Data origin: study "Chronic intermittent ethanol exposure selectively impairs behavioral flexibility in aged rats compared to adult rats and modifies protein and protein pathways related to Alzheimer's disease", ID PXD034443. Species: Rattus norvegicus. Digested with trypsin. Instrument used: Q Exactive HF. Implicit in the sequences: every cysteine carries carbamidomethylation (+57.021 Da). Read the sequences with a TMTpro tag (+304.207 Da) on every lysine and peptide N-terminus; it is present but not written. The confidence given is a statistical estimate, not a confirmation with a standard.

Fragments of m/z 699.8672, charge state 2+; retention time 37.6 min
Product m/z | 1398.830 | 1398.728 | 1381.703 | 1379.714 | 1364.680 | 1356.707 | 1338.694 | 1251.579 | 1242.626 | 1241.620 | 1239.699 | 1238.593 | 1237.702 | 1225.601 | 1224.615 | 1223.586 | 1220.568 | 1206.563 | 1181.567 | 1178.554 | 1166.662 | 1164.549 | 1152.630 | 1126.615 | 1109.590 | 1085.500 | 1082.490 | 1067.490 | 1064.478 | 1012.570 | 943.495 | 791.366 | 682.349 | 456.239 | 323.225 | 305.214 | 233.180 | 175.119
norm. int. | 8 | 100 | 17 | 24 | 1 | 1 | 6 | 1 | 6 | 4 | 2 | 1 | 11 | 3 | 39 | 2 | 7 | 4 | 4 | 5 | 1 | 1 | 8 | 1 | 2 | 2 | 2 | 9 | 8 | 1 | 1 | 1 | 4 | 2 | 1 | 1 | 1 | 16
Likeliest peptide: no reliable match
Observed mass: 1397.720 Da